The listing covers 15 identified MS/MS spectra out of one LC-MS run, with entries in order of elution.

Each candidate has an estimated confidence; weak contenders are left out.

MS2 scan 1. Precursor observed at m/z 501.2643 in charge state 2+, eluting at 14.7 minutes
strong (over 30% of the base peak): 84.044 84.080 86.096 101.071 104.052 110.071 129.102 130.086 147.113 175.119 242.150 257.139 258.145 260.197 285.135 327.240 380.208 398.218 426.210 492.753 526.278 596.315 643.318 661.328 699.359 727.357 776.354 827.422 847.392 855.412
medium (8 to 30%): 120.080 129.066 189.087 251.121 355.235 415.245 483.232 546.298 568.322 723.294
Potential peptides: {"RGPDGIMQK": "99%"}
Molecular formula: C41H72N14O13S; Precursor mass error: +1.6 ppm; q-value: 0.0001
Peak labels: imm(Q-NH3) at 84.044 | b6 at 596.315 | b7 at 727.357 | y1-H2O at 129.102 | imm(Q) at 101.071 | y1 at 147.113 | imm(L/I) at 86.096 | imm(K-NH3) at 84.080 | imm(M) at 104.052 | b4 at 426.210 | y2-NH3 at 258.145 | b8 at 855.412 | a7 at 699.359 | precursor-NH3^2 at 492.753 | y1-NH3 at 130.086 | a8 at 827.422 | a6 at 568.322 | b5 at 483.232
Probable co-eluting peptide: HFLQQADDDRQK (3+, m/z 500.91): b2 at 285.135 | b3 at 398.218 | b4 at 526.278 | y4 at 546.298 | y5 at 661.328 | y6 at 776.354 | y7 at 847.392

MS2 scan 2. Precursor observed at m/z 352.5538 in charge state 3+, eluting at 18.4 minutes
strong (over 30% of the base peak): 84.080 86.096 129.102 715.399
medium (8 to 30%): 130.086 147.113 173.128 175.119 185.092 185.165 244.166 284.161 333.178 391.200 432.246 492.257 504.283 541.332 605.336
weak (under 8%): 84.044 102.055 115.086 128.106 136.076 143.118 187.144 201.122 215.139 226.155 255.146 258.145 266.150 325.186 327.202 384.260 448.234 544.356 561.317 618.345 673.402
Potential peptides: {"VLKPSVVGEK": "99%"}
Molecular formula: C48H86N12O14; Precursor mass error: +0.9 ppm; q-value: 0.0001
Peak labels: y1-H2O at 129.102 | imm(L/I) at 86.096 | imm(K-NH3) at 84.080 | y7 at 715.399 | y3 at 333.178 | y4 at 432.246 | y1 at 147.113 | a2 at 185.165 | y1-NH3 at 130.086 | internal PSV at 284.161 | internal PSV-H2O at 266.150 | y6 at 618.345 | imm(E-H2O) at 84.044 | imm(E) at 102.055 | y2-H2O at 258.145

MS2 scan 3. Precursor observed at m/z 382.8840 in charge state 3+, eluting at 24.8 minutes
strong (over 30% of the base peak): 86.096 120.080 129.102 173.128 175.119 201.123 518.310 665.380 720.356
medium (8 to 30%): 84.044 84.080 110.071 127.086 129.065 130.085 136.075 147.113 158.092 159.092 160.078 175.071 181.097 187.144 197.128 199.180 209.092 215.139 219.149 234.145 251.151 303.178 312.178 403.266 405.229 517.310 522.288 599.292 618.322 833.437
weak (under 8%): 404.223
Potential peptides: {"ISLLSDDKQK": "99%"}
Molecular formula: C49H87N13O18; Precursor mass error: +0.8 ppm; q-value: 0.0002
Peak labels: a2 at 173.128 | imm(L/I) at 86.096 | y1-H2O at 129.102 | y6 at 720.356 | b2 at 201.123 | y7 at 833.437 | y1 at 147.113 | imm(K-NH3) at 84.080 | imm(Q-NH3) at 84.044 | y3 at 403.266 | y1-NH3 at 130.085

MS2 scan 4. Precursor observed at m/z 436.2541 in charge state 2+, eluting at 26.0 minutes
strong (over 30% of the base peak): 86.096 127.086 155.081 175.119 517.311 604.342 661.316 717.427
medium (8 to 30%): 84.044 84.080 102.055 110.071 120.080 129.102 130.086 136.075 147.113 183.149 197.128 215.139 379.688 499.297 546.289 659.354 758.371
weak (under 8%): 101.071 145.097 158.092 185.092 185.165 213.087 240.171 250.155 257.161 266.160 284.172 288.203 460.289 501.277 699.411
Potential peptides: {"GPLSGSVVR": "99%"}
Molecular formula: C37H66N12O12; Precursor mass error: +1.5 ppm; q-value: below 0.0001
Peak labels: y6 at 604.342 | imm(L/I) at 86.096 | b2 at 155.081 | a2 at 127.086 | y7 at 717.427 | y1 at 175.119 | y5 at 517.311 | y5-H2O at 499.297 | y2-NH3 at 257.161 | y1-NH3 at 158.092 | y4 at 460.289 | b3-H2O at 250.155 | y7-H2O at 699.411 | a3 at 240.171

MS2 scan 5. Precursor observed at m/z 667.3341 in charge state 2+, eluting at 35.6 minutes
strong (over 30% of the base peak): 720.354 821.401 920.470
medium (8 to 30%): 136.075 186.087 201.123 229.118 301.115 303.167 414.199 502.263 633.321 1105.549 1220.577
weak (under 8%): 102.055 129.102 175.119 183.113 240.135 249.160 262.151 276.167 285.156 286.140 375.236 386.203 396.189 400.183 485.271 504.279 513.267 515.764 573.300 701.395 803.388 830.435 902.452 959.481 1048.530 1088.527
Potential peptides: {"LDGQVTSEELSR": "99%"}
Molecular formula: C54H92N16O23; Precursor mass error: +1.1 ppm; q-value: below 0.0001
Peak labels: y7 at 821.401 | y8 at 920.470 | y6 at 720.354 | y10 at 1105.549 | b2 at 229.118 | y11 at 1220.577 | internal DGQ at 301.115 | internal GQ at 186.087 | b4 at 414.199 | a2 at 201.123 | y5 at 633.321 | y4 at 504.279 | internal GQV at 285.156 | y10-NH3 at 1088.527 | b4-H2O at 396.189 | y1 at 175.119 | y7-H2O at 803.388 | internal DGQV at 400.183 | y3 at 375.236 | y2 at 262.151 | y9 at 1048.530 | y8-H2O at 902.452 | a5 at 485.271 | a4 at 386.203 | b5 at 513.267 | imm(E) at 102.055 | b3 at 286.140 | y9-H2O^2 at 515.764

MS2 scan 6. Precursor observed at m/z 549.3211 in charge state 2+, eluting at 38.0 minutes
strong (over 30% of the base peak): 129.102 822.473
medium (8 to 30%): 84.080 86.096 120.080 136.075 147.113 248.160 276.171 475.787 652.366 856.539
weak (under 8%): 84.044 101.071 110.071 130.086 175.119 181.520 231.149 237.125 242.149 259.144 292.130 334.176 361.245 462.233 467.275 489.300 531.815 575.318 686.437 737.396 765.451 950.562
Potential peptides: {"FKGLYQITK": "99%"}
Molecular formula: C53H84N12O13; Precursor mass error: -0.4 ppm; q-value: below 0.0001
Peak labels: y1-H2O at 129.102 | y7 at 822.473 | y8^2 at 475.787 | imm(K-NH3) at 84.080 | imm(Y) at 136.075 | imm(F) at 120.080 | imm(L/I) at 86.096 | y5 at 652.366 | y1 at 147.113 | b2 at 276.171 | y2 at 248.160 | internal YQ at 292.130 | y3 at 361.245 | y8-NH3^2 at 467.275 | b2-NH3 at 259.144 | y4 at 489.300 | y1-NH3 at 130.086 | internal GLY at 334.176 | y6 at 765.451 | imm(Q-NH3) at 84.044 | internal GLYQ at 462.233 | b6 at 737.396 | y8 at 950.562 | internal QI at 242.149 | imm(Q) at 101.071

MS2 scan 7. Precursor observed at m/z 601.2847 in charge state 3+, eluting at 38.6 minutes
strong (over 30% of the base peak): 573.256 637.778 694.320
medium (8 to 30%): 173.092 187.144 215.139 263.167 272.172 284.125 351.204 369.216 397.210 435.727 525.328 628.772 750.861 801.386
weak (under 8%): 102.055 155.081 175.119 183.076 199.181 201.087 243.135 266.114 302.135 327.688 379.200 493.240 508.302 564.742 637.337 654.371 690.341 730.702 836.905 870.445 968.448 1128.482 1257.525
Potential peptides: {"EATLLEC(cam)DSEEPRPR": "99%"}
Molecular formula: C73H120N22O29S; Precursor mass error: +0.6 ppm; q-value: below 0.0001
Peak labels: y11^2 at 694.320 | y10^2 at 637.778 | y9^2 at 573.256 | y7^2 at 435.727 | y12^2 at 750.861 | y13^2 at 801.386 | y4 at 525.328 | y10-H2O^2 at 628.772 | b3-H2O at 284.125 | y4^2 at 263.167 | internal TL-CO at 187.144 | y2 at 272.172 | a2 at 173.092 | b4-H2O at 397.210 | internal TL at 215.139 | b2 at 201.087 | y1 at 175.119 | y4-NH3 at 508.302 | b2-H2O at 183.076 | y8^2 at 493.240 | b3 at 302.135 | internal LE at 243.135 | y5^2 at 327.688 | y9-NH3^2 at 564.742 | y14^2 at 836.905 | y5 at 654.371 | y9-NH3 at 1128.482 | y8-NH3 at 968.448 | a1 at 102.055 | y7 at 870.445 | y10-NH3 at 1257.525

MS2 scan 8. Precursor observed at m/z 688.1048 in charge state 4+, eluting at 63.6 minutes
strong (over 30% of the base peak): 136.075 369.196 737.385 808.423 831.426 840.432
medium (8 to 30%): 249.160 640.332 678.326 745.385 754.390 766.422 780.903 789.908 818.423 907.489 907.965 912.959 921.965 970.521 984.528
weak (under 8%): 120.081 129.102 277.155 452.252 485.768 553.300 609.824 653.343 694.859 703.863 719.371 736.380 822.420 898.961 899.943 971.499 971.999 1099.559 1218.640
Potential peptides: {"VRVPAQDFAPHSTTATYVAPSTSFAK": "99%"}
Molecular formula: C124H189N33O38; Precursor mass error: +1.1 ppm; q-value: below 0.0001
Peak labels: b16-H2O^2 at 831.426 | y7 at 737.385 | imm(Y) at 136.075 | y8 at 808.423 | y7^2 at 369.196 | b16^2 at 840.432 | b17-H2O^2 at 912.959 | b9 at 984.528 | b17^2 at 921.965 | b14-H2O^2 at 745.385 | y6 at 640.332 | b15^2 at 789.908 | b15-H2O^2 at 780.903 | y9 at 907.489 | b14^2 at 754.390 | b7 at 766.422 | b18^2 iso1 at 971.999 | b12^2 at 653.343 | b11^2 at 609.824 | b13-H2O^2 at 694.859 | y1-H2O at 129.102 | b2-NH3^2 at 120.081 | y4 at 452.252 | y5 at 553.300 | b13^2 at 703.863 | b18^2 at 971.499 | y5^2 at 277.155 | b11 at 1218.640 | y7-H2O at 719.371

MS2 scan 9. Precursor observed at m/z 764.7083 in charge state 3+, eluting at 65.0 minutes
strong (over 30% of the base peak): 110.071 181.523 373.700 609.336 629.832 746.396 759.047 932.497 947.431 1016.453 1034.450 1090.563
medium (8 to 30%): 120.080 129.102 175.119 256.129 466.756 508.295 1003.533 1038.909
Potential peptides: {"ALGDRDDGFSPASASVHTVFSR": "90%"}
Molecular formula: C98H150N30O34; Precursor mass error: +4.4 ppm; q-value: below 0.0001
Peak labels: y6 at 746.396 | b10 at 1034.450 | b9 at 947.431 | b10-H2O at 1016.453 | y10 at 1090.563 | y8 at 932.497 | y5 at 609.336 | y12^2 at 629.832 | y6^2 at 373.700 | imm(H) at 110.071 | imm(F) at 120.080 | y1 at 175.119 | y9 at 1003.533 | internal SPA at 256.129 | y4 at 508.295 | y8^2 at 466.756

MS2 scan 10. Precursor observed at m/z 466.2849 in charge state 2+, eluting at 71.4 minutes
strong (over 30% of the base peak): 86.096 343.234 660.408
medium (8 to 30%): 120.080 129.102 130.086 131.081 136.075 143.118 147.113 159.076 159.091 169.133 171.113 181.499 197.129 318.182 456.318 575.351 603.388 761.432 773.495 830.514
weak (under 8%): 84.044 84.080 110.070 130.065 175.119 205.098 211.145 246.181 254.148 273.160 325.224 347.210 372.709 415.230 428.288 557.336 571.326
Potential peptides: {"TGLGFLPVK": "99%"}
Molecular formula: C45H74N10O11; Precursor mass error: +1.5 ppm; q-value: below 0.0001
Peak labels: y3 at 343.234 | imm(L/I) at 86.096 | y6 at 660.408 | b2 at 159.076 | internal GL-CO at 143.118 | y1 at 147.113 | y8 at 830.514 | y7 at 773.495 | imm(F) at 120.080 | a2 at 131.081 | y4 at 456.318 | internal PV at 197.129 | y1-H2O at 129.102 | internal PV-CO at 169.133 | internal GL at 171.113 | y5 at 603.388 | y1-NH3 at 130.086 | internal LGF at 318.182 | y2 at 246.181 | imm(K-NH3) at 84.080 | b6-H2O at 571.326 | y3-H2O at 325.224 | internal GF at 205.098 | b3-H2O at 254.148 | internal LP at 211.145

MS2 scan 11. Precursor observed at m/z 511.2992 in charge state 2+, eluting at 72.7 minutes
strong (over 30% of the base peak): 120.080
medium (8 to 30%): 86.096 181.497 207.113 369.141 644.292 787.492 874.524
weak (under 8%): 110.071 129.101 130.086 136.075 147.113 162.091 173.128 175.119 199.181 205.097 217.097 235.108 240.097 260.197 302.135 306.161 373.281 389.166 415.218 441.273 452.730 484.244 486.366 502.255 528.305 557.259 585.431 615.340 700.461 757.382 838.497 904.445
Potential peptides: {"FSSDVLLLK": "99%"}
Molecular formula: C48H80N10O14; Precursor mass error: -1.7 ppm; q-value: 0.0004
Peak labels: imm(F) at 120.080 | y7 at 787.492 | y8 at 874.524 | a2 at 207.113 | imm(L/I) at 86.096 | b2 at 235.108 | y1 at 147.113 | internal SDVL at 415.218 | y3 at 373.281 | y6 at 700.461 | y1-H2O at 129.101 | y5 at 585.431 | internal SDV at 302.135 | y4 at 486.366 | y2 at 260.197 | b2-H2O at 217.097 | internal SSDV at 389.166 | y1-NH3 at 130.086 | internal DVLL at 441.273

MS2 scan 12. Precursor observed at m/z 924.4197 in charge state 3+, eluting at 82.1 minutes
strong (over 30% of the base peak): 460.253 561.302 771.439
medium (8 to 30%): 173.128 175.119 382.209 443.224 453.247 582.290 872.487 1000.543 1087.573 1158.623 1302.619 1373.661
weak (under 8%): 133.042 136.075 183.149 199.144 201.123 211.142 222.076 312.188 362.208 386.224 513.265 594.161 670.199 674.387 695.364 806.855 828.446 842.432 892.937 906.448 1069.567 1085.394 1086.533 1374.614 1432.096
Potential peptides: {"SIAGAAELFC(cam)C(cam)SDAC(cam)ASQTPITPSTR": "90%"}
Molecular formula: C113H183N33O42S3; Precursor mass error: +0.4 ppm; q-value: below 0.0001
Peak labels: y7 at 771.439 | y4 at 460.253 | y5 at 561.302 | y8 at 872.487 | y10 at 1087.573 | a2 at 173.128 | y1 at 175.119 | y11 at 1158.623 | b7-H2O at 582.290 | y9 at 1000.543 | y4-NH3 at 443.224 | b5-H2O at 382.209 | b6-H2O at 453.247 | b2 at 201.123 | y7^2 at 386.224 | b8-H2O at 695.364 | b9-H2O at 842.432 | y10-H2O at 1069.567 | y6 at 674.387 | imm(C(cam)) at 133.042

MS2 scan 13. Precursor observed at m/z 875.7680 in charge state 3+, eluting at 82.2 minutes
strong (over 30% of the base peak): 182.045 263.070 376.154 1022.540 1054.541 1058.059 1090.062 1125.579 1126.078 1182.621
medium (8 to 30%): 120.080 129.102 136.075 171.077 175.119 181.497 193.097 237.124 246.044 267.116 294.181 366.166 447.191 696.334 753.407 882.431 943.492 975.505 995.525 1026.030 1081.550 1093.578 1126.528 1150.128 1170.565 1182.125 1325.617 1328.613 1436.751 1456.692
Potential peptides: {"DM(ox)LAAGTTEVDLRPIQEGM(ox)TAVFK": "90%"}
Molecular formula: C112H185N29O39S2; Precursor mass error: -0.2 ppm; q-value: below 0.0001
Peak labels: b2 at 263.070 | b3 at 376.154 | y20^2 at 1090.062 | y21^2 iso1 at 1126.078 | y19^2 at 1054.541 | y22^2 iso1 at 1182.621 | y20-CH4SO^2 at 1058.059 | y21^2 at 1125.579 | y19-CH4SO^2 at 1022.540 | y2 at 294.181 | b4 at 447.191 | y21-CH4SO^2 at 1093.578 | imm(F) at 120.080 | y22^2 at 1182.125 | y13^2 at 753.407 | y22-CH4SO^2 at 1150.128 | y20-NH3^2 at 1081.550 | y17^2 at 975.505 | y18^2 at 1026.030 | y1-H2O at 129.102

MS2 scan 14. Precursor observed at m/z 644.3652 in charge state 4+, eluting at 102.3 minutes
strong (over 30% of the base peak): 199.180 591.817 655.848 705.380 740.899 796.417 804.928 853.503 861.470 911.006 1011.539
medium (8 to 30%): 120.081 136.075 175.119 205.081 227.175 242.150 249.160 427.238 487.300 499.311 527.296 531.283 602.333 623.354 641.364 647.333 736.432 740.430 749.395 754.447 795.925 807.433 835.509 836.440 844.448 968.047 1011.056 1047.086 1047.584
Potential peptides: {"ILGAGAASIVIQAVQETVPQEPARR": "99%"}
Molecular formula: C112H192N34O35; Precursor mass error: +1.1 ppm; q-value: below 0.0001
Peak labels: y13^2 at 740.899 | y15^2 at 861.470 | y14^2 at 804.928 | y11^2 at 655.848 | y12^2 at 705.380 | y16^2 at 911.006 | y14-NH3^2 at 796.417 | y10^2 at 591.817 | a2 at 199.180 | y11-NH3^2 at 647.333 | y9^2 at 527.296 | y7^2 at 427.238 | y18^2 at 1011.056 | b8-H2O at 623.354 | y7-NH3 at 836.440 | b9-H2O at 736.432 | y1 at 175.119 | b2 at 227.175 | internal IQ at 242.150 | y14-H2O^2 at 795.925 | b9 at 754.447 | y4 at 499.311 | b8 at 641.364 | b10-H2O at 835.509

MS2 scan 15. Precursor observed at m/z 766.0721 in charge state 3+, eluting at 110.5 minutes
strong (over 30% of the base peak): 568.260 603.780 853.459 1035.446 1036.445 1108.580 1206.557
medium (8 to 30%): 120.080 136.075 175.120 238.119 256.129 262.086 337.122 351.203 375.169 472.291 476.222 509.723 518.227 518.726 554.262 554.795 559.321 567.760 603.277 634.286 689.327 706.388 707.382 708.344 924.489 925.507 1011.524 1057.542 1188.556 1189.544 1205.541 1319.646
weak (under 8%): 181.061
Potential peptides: {"VSSFASQPALSLPSAFFSPSLR": "90%"}
Molecular formula: C106H162N26O31; Precursor mass error: +2.0 ppm; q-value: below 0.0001
Peak labels: y10 at 1108.580 | y7 at 853.459 | y6 at 706.388 | y5 at 559.321 | y9 at 1011.524 | imm(F) at 120.080 | b3-H2O at 256.129 | y8 at 924.489 | y10^2 at 554.795 | y4 at 472.291 | b7-H2O at 689.327 | y1 at 175.120 | b11-H2O at 1057.542

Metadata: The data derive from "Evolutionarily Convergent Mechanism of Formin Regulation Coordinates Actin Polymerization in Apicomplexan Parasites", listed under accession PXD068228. Species: Toxoplasma gondii ME49. Conditions of this sample: strain: ME49; extract: in-gel tryptic digest. The proteins underwent trypsin digestion. The experiment used Orbitrap Eclipse as its mass spectrometer.